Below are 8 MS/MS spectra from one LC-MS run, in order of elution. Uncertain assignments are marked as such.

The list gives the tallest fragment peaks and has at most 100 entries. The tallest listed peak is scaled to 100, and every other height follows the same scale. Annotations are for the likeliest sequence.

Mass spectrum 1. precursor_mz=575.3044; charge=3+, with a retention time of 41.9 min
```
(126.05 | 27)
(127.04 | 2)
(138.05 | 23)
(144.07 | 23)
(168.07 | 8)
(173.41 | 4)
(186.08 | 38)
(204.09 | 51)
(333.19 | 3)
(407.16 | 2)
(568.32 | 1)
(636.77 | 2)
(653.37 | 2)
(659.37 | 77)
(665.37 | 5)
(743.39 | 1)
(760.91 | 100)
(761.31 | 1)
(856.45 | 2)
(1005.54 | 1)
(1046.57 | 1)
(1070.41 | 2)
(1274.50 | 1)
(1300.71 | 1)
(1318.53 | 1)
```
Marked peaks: -
Peptide: no confident match

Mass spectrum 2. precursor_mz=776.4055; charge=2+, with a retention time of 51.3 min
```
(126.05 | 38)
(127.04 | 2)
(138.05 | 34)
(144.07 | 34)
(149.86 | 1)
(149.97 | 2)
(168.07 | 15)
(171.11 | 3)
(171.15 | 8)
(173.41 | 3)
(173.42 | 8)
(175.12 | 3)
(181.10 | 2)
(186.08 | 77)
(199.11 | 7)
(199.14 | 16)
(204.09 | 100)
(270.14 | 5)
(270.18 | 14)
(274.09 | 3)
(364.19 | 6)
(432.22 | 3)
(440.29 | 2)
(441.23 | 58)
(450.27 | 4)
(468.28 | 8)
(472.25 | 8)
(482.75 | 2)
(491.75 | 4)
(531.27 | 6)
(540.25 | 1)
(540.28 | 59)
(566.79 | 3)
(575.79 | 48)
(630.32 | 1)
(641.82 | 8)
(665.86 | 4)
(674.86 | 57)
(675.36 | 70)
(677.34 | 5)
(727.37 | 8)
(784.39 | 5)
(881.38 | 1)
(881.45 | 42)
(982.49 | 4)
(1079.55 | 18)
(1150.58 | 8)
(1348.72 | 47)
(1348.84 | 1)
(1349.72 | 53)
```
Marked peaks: 175.12 -> y1+; 472.25 -> y4+; 630.32 -> y6+; 727.37 -> y7+; 364.19 -> y7++; 784.39 -> y8+; 881.45 -> y9+; 441.23 -> y9++; 982.49 -> y10+; 491.75 -> y10++; 1079.55 -> y11+; 540.28 -> y11++; 1150.58 -> y12+; 575.79 -> y12++; 199.14 -> b2+; 270.18 -> b3+; 468.28 -> b5+; 432.22 -> y9-H2O++; 482.75 -> y10-H2O++; 531.27 -> y11-H2O++; 566.79 -> y12-H2O++; 450.27 -> b5-H2O+; 171.15 -> a2+; 440.29 -> a5+; 138.05 -> ox HexNAc fragment; 144.07 -> ox HexNAc fragment; 168.07 -> ox HexNAc-2H2O; 186.08 -> ox HexNAc-H2O; 204.09 -> ox HexNAc; 674.86 -> Y0++; 1348.72 -> Y0+; 171.11 -> internal VA; 181.10 -> internal PT-H2O; 199.11 -> internal PT; 270.14 -> internal APT; 675.36 -> Y0++ M+1; 1349.72 -> Y0+ M+1
Peptide: VVAPTPGPGTPAER with O-linked sugar of composition HexNAc1 (+203.079 Da) (unlocalised)
Estimated probability: 0.90

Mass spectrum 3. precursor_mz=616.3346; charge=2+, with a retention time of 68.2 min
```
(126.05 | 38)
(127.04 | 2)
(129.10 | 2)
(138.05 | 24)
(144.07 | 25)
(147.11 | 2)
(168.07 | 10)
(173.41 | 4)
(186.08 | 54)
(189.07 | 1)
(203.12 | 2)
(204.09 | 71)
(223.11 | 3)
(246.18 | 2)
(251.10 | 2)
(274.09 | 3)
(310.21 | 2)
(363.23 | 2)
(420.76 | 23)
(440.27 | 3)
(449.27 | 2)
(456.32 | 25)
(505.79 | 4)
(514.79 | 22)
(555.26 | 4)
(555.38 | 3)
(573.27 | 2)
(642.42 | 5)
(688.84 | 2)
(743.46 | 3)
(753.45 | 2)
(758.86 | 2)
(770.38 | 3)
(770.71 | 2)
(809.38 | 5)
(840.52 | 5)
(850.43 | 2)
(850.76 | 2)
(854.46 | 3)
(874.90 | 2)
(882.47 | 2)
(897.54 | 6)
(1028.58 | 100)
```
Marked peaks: 147.11 -> y1+; 246.18 -> y2+; 456.32 -> y4+; 555.38 -> y5+; 642.42 -> y6+; 743.46 -> y7+; 840.52 -> y8+; 420.76 -> y8++; 897.54 -> y9+; 449.27 -> y9++; 189.07 -> b2+; 573.27 -> b6+; 882.47 -> b9+; 129.10 -> y1-H2O+; 363.23 -> y7-H2O++; 440.27 -> y9-H2O++; 555.26 -> b6-H2O+; 138.05 -> ox HexNAc fragment; 144.07 -> ox HexNAc fragment; 168.07 -> ox HexNAc-2H2O; 186.08 -> ox HexNAc-H2O; 204.09 -> ox HexNAc; 514.79 -> Y0++; 1028.58 -> Y0+; 310.21 -> internal VPL
Peptide: MGPTSVPLVK with O-linked sugar of composition HexNAc1 (+203.079 Da); the site is not settled
Estimated probability: 0.90

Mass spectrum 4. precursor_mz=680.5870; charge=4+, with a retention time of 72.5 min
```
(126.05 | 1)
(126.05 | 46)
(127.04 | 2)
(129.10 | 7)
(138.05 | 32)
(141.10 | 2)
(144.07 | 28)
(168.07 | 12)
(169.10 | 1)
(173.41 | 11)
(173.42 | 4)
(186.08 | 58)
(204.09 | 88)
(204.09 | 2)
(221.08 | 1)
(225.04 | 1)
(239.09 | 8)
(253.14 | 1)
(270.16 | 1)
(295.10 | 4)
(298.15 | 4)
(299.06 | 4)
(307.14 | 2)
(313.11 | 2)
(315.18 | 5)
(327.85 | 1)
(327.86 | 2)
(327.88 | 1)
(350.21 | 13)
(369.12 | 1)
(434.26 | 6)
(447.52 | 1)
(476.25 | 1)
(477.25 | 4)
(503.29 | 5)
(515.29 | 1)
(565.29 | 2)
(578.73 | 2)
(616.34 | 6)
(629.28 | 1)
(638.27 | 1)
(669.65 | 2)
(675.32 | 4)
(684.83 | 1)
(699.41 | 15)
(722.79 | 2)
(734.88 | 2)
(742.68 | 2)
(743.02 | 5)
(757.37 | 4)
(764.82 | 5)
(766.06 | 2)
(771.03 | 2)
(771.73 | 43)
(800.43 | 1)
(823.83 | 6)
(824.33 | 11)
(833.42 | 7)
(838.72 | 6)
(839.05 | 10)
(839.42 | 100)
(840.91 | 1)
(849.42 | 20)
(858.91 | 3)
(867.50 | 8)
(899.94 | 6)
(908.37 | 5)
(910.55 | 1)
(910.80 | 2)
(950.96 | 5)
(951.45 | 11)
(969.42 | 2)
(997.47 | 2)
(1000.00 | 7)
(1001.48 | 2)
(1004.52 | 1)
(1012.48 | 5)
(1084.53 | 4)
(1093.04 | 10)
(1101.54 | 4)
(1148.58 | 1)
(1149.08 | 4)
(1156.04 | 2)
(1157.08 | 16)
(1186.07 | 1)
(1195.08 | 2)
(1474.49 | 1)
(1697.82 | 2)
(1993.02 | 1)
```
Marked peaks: -
Peptide: unidentified

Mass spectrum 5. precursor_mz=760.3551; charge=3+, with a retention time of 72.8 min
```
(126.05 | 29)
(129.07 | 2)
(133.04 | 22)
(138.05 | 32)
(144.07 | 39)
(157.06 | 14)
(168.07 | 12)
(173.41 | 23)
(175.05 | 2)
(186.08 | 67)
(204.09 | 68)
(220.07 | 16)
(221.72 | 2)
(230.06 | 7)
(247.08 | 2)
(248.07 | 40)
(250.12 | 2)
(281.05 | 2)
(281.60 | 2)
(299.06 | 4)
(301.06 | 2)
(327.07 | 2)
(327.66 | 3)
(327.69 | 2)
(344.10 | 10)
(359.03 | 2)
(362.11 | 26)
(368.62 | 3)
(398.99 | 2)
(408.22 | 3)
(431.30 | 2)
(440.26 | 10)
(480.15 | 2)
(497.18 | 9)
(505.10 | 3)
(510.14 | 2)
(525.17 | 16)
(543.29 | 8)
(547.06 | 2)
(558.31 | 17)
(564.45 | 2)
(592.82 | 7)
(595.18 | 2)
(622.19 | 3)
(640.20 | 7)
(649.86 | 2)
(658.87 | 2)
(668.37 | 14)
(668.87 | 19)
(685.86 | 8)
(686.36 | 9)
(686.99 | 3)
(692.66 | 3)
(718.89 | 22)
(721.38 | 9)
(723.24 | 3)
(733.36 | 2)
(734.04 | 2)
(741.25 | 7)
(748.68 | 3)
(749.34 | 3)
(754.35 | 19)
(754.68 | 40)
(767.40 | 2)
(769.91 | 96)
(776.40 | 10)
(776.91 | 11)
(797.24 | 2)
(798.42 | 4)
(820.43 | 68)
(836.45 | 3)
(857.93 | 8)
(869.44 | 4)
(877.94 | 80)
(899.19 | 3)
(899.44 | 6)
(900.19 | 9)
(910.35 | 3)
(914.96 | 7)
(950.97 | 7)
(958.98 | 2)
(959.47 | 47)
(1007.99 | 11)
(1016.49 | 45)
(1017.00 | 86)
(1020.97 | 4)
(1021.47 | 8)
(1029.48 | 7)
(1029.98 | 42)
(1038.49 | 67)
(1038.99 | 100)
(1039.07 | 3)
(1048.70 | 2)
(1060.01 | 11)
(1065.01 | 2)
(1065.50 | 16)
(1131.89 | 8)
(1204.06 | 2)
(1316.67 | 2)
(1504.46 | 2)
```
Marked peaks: -
Peptide: no reliable match

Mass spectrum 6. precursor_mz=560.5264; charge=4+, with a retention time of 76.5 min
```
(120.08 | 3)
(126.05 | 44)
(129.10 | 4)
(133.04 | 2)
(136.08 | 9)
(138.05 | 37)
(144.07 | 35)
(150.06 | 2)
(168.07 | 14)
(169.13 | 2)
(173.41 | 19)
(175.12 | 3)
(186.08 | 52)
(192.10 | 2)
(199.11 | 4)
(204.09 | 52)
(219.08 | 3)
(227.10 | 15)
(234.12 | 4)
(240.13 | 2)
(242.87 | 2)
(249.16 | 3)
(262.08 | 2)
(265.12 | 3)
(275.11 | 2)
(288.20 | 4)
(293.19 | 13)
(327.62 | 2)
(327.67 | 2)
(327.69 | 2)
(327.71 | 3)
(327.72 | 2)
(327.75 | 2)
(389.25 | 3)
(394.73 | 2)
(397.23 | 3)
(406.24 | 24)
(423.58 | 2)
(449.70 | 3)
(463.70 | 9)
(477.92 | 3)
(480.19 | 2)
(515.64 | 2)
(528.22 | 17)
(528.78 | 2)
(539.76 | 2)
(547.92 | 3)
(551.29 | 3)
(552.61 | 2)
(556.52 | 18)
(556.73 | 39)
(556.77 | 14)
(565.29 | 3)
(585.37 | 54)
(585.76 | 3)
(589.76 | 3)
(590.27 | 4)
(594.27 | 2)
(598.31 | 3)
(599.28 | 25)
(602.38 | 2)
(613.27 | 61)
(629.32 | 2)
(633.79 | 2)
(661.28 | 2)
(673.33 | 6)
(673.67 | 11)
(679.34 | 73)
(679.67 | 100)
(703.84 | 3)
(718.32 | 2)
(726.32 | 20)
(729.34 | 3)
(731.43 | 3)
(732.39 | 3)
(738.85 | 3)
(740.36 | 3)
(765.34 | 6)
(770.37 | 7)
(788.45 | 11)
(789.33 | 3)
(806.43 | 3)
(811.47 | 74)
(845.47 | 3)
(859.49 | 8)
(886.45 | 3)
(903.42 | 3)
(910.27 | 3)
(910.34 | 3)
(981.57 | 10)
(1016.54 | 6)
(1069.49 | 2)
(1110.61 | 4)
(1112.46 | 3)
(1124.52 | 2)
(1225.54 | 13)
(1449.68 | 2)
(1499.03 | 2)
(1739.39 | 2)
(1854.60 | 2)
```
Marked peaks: 175.12 -> y1+; 288.20 -> y2+; 389.25 -> y3+; 585.37 -> y5+; 293.19 -> y5++; 811.47 -> y7+; 406.24 -> y7++; 981.57 -> y9+; 1110.61 -> y10+; 806.43 -> y14++; 886.45 -> y15++; 265.12 -> b2+; 661.28 -> b5+; 789.33 -> b6+; 463.70 -> b7++; 528.22 -> b8++; 1112.46 -> b9+; 556.73 -> b9++; 1225.54 -> b10+; 613.27 -> b10++; 726.32 -> b12++; 397.23 -> y7-H2O++; 138.05 -> ox HexNAc fragment; 144.07 -> ox HexNAc fragment; 168.07 -> ox HexNAc-2H2O; 186.08 -> ox HexNAc-H2O; 204.09 -> ox HexNAc; 679.34 -> Y0+++; 199.11 -> internal PE-CO; 227.10 -> internal PE; 262.08 -> internal TC[Carbamidomethyl]; 133.04 -> imm C(cam); 136.08 -> imm Y; 679.67 -> Y0+++ M+1
Peptide: YTC[Carbamidomethyl]HVQHEGLPEPVTLR plus O-linked sugar of composition HexNAc1 (+203.079 Da), site not determined
Estimated probability: 0.90

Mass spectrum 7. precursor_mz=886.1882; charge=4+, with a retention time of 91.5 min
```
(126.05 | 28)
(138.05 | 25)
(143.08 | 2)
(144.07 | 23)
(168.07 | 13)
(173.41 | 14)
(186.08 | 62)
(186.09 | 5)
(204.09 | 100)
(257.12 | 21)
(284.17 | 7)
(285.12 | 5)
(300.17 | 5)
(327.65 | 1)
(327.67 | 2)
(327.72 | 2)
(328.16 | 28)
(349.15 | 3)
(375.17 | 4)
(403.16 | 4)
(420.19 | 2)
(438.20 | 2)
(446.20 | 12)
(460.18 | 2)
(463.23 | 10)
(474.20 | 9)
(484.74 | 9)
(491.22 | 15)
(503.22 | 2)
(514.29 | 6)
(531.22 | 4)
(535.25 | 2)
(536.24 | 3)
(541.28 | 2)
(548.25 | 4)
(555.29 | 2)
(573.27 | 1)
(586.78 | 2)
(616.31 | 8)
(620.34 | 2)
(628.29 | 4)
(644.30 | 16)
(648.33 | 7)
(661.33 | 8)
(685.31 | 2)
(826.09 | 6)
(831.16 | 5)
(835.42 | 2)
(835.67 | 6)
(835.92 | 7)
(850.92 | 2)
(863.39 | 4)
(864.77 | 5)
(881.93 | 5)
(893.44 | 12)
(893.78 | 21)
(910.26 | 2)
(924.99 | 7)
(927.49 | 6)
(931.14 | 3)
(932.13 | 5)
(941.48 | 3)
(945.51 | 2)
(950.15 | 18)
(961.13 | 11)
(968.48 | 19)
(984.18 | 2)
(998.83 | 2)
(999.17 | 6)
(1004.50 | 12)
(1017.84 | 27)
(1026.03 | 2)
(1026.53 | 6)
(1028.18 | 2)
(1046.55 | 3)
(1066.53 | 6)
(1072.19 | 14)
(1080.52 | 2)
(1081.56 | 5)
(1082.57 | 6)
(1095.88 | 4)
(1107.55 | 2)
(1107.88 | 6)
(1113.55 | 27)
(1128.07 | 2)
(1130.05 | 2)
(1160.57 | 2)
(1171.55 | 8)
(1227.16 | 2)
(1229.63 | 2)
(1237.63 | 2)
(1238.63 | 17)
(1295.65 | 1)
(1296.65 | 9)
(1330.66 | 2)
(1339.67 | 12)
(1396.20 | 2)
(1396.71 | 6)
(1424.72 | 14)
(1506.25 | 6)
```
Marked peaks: 284.17 -> y2+; 555.29 -> y5+; 968.48 -> y9+; 484.74 -> y9++; 1081.56 -> y10+; 541.28 -> y10++; 1295.65 -> y12+; 648.33 -> y12++; 924.99 -> y17++; 1026.03 -> y19++; 1082.57 -> y20++; 1238.63 -> y23++; 826.09 -> y23+++; 1339.67 -> y25++; 893.44 -> y25+++; 1396.20 -> y26++; 931.14 -> y26+++; 1424.72 -> y27++; 950.15 -> y27+++; 1506.25 -> y28++; 1004.50 -> y28+++; 1028.18 -> y29+++; 143.08 -> b2+; 257.12 -> b3+; 328.16 -> b4+; 491.22 -> b5+; 548.25 -> b6+; 661.33 -> b7+; 863.39 -> b9+; 1229.63 -> y23-H2O++; 1330.66 -> y25-H2O++; 474.20 -> b5-NH3+; 531.22 -> b6-NH3+; 644.30 -> b7-NH3+; 300.17 -> a4+; 463.23 -> a5+; 138.05 -> ox HexNAc fragment; 144.07 -> ox HexNAc fragment; 168.07 -> ox HexNAc-2H2O; 186.08 -> ox HexNAc-H2O; 204.09 -> ox HexNAc; 835.42 -> Y0++++; 1113.55 -> Y0+++; 186.09 -> internal AN; 349.15 -> internal NAY; 420.19 -> internal ANAY; 628.29 -> internal PSQISD; 835.67 -> Y0++++ M+1; 835.92 -> Y0++++ M+2; 893.78 -> y25+++ M+1; 1396.71 -> y26++ M+1
Peptide: AANAYGISDPSQISDPVKTQDVLPTSQGVDHK plus O-linked sugar of composition HexNAc1 (+203.079 Da), site not determined
Estimated probability: 0.90

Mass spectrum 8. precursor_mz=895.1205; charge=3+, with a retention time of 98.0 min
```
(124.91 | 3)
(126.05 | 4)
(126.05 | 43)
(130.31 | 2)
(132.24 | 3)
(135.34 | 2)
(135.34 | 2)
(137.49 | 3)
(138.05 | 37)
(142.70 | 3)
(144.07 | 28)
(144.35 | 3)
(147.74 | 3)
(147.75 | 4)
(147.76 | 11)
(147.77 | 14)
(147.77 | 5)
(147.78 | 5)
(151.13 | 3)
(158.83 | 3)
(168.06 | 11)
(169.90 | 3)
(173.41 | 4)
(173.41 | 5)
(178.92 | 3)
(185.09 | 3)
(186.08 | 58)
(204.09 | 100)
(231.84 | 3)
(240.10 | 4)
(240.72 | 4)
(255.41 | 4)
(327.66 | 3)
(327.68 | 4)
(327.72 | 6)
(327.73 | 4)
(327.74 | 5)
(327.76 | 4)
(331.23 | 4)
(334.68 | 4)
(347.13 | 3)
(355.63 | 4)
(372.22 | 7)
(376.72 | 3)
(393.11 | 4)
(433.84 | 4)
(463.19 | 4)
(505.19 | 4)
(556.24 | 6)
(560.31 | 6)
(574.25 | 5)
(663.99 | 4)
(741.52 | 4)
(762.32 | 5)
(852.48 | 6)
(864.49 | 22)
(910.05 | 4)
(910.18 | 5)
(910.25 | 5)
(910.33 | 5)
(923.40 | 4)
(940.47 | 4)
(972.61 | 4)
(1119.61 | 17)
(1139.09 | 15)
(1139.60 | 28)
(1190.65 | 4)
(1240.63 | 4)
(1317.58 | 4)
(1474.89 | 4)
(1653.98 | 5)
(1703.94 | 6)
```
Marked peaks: -
Peptide: no reliable match

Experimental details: This one is from Homo sapiens. Method development for quantitative O-glycoproteomics using data-independent acquisition with a spectral library of core1 O-glycopeptides built from cell lines and human serum. Enzyme: trypsin. The fragmentation method was HCD, and the measurements were made on Orbitrap Fusion.